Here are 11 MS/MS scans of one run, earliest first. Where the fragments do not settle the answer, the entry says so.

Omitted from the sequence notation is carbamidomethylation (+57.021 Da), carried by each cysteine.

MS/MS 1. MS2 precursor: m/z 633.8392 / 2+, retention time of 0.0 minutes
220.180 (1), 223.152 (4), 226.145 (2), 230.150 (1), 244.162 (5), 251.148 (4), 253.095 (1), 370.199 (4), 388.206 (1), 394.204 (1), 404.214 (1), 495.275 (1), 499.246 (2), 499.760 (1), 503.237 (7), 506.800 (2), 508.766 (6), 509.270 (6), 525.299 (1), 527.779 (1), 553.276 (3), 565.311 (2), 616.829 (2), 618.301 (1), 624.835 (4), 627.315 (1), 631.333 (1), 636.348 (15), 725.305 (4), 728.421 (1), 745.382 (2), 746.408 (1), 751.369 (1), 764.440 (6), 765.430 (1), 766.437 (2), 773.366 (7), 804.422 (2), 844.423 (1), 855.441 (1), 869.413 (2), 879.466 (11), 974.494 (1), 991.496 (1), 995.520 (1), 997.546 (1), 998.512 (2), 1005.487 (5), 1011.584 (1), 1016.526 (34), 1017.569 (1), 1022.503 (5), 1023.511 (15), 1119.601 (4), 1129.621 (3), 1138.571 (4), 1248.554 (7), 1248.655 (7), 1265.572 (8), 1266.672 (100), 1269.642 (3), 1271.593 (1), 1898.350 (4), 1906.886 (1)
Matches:
#1 HIHDKPGTHPK 99%
Interpreted peaks: {"a2": 223.15, "y2": 244.16, "b2": 251.15, "b3-H2O": 370.20, "b3": 388.21, "y9-H2O^2": 499.76, "b4": 503.24, "y9^2": 508.77, "y9^2 isotope": 509.27, "y10^2": 565.31, "precursor-H2O^2": 624.84, "b5": 631.33, "y6": 636.35, "y7": 764.44, "b8-NH3": 869.41, "y8": 879.47, "a9": 995.52, "y9-H2O": 998.51, "b9-H2O": 1005.49, "y9": 1016.53, "b9": 1023.51, "y10": 1129.62, "precursor": 1266.67}

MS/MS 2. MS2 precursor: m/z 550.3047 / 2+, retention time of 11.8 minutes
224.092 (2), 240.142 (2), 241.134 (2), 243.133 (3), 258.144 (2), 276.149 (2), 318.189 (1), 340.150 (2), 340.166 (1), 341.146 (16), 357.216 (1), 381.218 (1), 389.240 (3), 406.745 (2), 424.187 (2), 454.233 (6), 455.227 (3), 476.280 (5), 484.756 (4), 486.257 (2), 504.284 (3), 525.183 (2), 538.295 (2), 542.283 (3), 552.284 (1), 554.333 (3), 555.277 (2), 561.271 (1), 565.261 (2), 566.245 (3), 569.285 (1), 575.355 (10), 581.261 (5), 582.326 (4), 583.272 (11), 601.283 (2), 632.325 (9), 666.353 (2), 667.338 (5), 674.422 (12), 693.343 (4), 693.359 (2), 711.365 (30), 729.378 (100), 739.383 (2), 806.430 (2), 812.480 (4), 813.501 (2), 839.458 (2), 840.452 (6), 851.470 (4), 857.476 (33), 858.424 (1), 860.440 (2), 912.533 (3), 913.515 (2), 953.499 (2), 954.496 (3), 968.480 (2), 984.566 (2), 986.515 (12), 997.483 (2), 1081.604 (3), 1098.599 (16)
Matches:
#1 LEKPENLEK 99%
Interpreted peaks: {"b2": 243.13, "y2-H2O": 258.14, "internal-PEN": 341.15, "y3": 389.24, "internal-PENL": 454.23, "y8-H2O^2": 484.76, "y4-NH3": 486.26, "internal-PENLE": 583.27, "y5": 632.33, "b6-H2O": 693.36, "b6": 711.37, "y6": 729.38, "y7-H2O": 839.46, "y7-NH3": 840.45, "y7": 857.48, "b8": 953.50, "y8": 986.52}

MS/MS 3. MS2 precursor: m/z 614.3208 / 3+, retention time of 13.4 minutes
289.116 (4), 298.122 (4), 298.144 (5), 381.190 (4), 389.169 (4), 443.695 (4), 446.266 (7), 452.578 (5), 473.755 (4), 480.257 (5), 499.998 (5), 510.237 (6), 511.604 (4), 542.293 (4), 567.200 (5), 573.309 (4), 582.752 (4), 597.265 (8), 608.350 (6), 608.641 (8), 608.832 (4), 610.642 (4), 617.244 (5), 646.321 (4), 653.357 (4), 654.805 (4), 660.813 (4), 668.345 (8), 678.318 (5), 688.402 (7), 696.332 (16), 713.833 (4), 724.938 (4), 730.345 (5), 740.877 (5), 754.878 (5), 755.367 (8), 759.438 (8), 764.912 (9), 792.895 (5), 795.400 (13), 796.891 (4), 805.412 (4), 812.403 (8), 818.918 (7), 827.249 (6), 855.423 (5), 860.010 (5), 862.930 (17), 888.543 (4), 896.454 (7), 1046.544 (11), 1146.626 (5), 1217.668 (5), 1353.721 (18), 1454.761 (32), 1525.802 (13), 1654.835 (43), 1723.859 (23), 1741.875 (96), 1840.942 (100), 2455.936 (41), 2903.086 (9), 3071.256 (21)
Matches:
#1 VSEATHAVTGEANKEVAK 99%
Interpreted peaks: {"b3-H2O": 298.14, "internal-ATHA": 381.19, "internal-SEAT": 389.17, "y4": 446.27, "y11^2": 573.31, "precursor-NH3^3": 608.64, "y12^2": 608.83, "b7-H2O": 678.32, "y6": 688.40, "b7": 696.33, "y7": 759.44, "b8": 795.40, "b16^2": 812.40, "y16-H2O^2": 818.92, "y17-NH3^2": 862.93, "b9": 896.45, "y10": 1046.54, "y13": 1353.72, "y14": 1454.76, "y15": 1525.80, "y16": 1654.84, "y17-H2O": 1723.86, "y17": 1741.88, "precursor": 1840.94}

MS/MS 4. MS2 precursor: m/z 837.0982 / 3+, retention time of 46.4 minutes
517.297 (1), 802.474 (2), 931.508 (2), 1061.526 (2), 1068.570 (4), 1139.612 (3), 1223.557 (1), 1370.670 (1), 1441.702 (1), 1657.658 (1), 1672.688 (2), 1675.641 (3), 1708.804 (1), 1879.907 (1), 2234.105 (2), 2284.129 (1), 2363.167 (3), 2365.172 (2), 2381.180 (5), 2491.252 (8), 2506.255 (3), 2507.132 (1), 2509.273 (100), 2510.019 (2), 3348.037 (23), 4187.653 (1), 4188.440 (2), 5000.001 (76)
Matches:
#1 KPTQQSWNSALEAHETALQLEK 90%
Interpreted peaks: {"y4": 517.30, "y7": 802.47, "y8": 931.51, "y9": 1068.57, "y10": 1139.61, "b12": 1370.67, "b13": 1441.70, "b17": 1879.91, "b20": 2234.11, "y20": 2284.13, "b21": 2363.17, "y21": 2381.18, "precursor": 2509.27}

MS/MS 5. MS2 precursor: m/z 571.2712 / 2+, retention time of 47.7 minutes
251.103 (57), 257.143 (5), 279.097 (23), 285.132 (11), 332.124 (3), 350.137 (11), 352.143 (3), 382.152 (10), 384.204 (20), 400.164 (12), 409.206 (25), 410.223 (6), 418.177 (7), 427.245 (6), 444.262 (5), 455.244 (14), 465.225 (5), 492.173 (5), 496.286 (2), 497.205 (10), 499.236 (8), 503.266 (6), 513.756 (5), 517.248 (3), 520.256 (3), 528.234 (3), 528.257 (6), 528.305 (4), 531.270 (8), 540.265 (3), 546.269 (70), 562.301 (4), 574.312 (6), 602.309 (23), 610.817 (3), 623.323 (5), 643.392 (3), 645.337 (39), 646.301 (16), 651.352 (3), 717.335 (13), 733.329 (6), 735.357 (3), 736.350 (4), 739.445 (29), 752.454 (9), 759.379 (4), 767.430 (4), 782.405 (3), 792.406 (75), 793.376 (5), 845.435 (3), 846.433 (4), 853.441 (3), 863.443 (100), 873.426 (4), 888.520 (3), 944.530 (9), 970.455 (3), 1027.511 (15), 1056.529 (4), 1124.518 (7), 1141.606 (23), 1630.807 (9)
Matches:
#1 DYAFVHFDK 99%
Interpreted peaks: {"a2": 251.10, "b2": 279.10, "b3-H2O": 332.12, "b3": 350.14, "internal-FVH": 384.20, "internal-HFD": 400.16, "y3": 409.21, "internal-AFVH": 455.24, "b4": 497.21, "y8^2": 513.76, "y4-H2O": 528.26, "internal-FVHF": 531.27, "y4": 546.27, "y5": 645.34, "b6": 733.33, "y6": 792.41, "y7-H2O": 845.44, "y7": 863.44}

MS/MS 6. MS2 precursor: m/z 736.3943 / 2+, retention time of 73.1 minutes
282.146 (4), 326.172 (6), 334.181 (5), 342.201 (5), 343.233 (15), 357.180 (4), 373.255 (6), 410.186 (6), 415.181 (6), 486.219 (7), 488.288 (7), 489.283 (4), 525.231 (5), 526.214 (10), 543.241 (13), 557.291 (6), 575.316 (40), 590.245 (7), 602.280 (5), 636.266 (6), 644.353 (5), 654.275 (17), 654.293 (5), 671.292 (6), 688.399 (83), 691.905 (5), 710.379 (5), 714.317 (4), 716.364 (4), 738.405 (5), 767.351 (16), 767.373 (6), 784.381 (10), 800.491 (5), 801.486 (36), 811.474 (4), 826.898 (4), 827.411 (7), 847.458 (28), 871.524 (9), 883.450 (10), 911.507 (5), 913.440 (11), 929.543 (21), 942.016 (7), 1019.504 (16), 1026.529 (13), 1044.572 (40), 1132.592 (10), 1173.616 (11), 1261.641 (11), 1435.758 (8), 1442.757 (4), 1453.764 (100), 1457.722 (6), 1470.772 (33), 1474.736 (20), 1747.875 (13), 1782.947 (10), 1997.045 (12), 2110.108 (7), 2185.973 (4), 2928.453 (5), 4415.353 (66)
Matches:
#1 QGLEDQILSDVVR 99%
Interpreted peaks: {"b3-NH3": 282.15, "internal-DQI": 357.18, "y3": 373.26, "internal-GLED": 415.18, "internal-LEDQ": 486.22, "y4": 488.29, "b5-H2O": 525.23, "b5-NH3": 526.21, "b5": 543.24, "y5": 575.32, "b6-NH3": 654.28, "b6": 671.29, "y6": 688.40, "b7-NH3": 767.35, "b7": 784.38, "y7": 801.49, "y8": 929.54, "y9": 1044.57, "y10": 1173.62}

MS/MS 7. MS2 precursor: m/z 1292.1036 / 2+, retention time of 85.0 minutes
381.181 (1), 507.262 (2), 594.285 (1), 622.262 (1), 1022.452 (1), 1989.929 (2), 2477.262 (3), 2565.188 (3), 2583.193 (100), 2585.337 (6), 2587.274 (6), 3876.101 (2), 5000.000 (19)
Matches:
#1 SITYELMDSVDTHLNELDQTMK 60%
#2 something unlisted 40%
Interpreted peaks: {"y4": 507.26, "b5": 594.29, "b9-H2O": 1022.45, "y17": 1989.93, "precursor": 2583.19}

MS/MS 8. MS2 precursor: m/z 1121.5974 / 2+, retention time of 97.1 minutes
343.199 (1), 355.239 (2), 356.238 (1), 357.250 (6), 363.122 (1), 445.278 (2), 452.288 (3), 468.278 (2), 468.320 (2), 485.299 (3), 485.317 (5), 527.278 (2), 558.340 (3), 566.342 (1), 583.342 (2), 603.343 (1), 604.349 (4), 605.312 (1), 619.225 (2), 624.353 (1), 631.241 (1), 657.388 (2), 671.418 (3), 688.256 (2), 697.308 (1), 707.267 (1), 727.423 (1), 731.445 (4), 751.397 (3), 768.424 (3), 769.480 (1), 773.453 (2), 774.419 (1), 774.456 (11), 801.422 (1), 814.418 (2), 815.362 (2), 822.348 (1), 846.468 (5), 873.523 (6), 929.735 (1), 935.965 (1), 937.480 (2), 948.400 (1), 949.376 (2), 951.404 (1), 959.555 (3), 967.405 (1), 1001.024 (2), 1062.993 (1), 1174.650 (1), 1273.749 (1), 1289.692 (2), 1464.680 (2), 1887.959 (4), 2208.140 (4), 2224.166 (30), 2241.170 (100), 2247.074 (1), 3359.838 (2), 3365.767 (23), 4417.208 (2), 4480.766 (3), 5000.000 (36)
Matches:
#1 QLILDGQWDDVIDFVQPLK 90%
Interpreted peaks: {"b3": 355.24, "y3": 357.25, "y4-NH3": 468.28, "b4": 468.32, "y4": 485.32, "b5": 583.34, "y6": 731.45, "b7-NH3": 751.40, "b7": 768.42, "y7": 846.47, "y16-NH3^2": 935.97, "b8-NH3": 937.48, "y8": 959.56, "y17^2": 1001.02, "y16": 1887.96}

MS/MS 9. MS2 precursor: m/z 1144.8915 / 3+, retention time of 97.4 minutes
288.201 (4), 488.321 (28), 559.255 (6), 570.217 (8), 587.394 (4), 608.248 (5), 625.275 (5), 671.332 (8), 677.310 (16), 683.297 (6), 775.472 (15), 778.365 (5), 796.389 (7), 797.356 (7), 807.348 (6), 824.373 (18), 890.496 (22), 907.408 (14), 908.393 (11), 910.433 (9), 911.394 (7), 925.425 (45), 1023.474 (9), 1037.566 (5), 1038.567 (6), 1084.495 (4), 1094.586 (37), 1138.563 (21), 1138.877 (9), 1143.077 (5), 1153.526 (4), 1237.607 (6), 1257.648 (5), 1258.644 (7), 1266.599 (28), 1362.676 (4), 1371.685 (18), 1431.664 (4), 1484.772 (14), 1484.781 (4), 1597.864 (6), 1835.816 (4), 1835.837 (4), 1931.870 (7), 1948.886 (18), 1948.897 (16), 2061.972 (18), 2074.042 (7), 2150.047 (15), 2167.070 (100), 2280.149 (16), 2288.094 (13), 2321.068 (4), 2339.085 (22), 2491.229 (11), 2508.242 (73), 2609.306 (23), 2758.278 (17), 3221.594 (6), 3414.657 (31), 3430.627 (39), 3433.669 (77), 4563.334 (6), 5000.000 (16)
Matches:
#1 FVAQCAFTPMLPNDDQLINYGFDSTVSILR 99%
Interpreted peaks: {"y2": 288.20, "y4": 488.32, "internal-PNDDQ": 570.22, "y5": 587.39, "b6": 677.31, "internal-PNDDQL": 683.30, "y7": 775.47, "b7-NH3": 807.35, "b7": 824.37, "y8": 890.50, "b8-H2O": 907.41, "b8-NH3": 908.39, "b8": 925.43, "y9": 1037.57, "y10": 1094.59, "precursor-H2O^3": 1138.88, "b10": 1153.53, "y11": 1257.65, "y11 isotope": 1258.64, "b11": 1266.60, "y12": 1371.69, "y13": 1484.77, "y14": 1597.86, "b16": 1835.82, "b17-NH3": 1931.87, "b17": 1948.90, "b18": 2061.97, "y19-NH3": 2150.05, "y19": 2167.07, "y20": 2280.15, "b20-H2O": 2321.07, "b20": 2339.09, "y22-NH3": 2491.23, "y22": 2508.24, "y23": 2609.31}

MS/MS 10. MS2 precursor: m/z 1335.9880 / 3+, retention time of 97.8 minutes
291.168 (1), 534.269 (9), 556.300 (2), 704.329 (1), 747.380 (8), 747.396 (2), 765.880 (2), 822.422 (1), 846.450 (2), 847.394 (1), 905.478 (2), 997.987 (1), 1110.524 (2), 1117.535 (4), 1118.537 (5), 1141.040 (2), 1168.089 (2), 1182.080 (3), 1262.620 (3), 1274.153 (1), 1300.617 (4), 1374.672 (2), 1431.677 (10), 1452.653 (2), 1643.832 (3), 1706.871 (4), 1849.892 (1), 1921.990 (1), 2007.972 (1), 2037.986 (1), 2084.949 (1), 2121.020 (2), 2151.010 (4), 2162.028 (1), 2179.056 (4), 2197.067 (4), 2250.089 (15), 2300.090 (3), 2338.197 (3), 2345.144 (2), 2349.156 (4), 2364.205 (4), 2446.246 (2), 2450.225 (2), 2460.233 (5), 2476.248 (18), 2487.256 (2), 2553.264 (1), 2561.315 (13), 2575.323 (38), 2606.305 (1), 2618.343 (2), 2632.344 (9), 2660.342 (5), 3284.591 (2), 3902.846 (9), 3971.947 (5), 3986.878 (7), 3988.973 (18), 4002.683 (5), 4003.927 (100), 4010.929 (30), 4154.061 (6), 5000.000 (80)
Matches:
#1 HPVEGISAGLIDESNPYAWNVILVGPTDTLYEGGFFK 60%
#2 something unlisted 40%
Interpreted peaks: {"y14^2": 765.88, "y15^2": 822.42, "y7": 847.39, "b22^2": 1182.08, "y12": 1374.67, "y13": 1431.68, "y15": 1643.83, "b20": 2151.01, "b21": 2250.09, "b22-H2O": 2345.14, "b23": 2476.25, "y22": 2487.26, "b24": 2575.32, "b25": 2632.34}

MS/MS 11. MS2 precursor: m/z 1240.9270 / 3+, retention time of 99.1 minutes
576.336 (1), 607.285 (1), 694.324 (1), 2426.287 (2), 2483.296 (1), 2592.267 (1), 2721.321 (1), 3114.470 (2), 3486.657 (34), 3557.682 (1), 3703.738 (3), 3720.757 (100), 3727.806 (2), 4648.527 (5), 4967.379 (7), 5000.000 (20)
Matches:
#1 YAPQFSGYSQQDSQEFMSFLLDGLHEDLNLIK 60%
#2 something unlisted 40%
Interpreted peaks: {"y10^2": 576.34, "b5": 607.29, "b6": 694.32, "y22": 2592.27, "y27": 3114.47, "y30": 3486.66, "y31": 3557.68, "precursor": 3720.76}

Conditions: Species: Adineta vaga. Conditions of this sample: material: whole animal soluble protein extract. The sample was digested using trypsin. MS used: timsTOF Pro.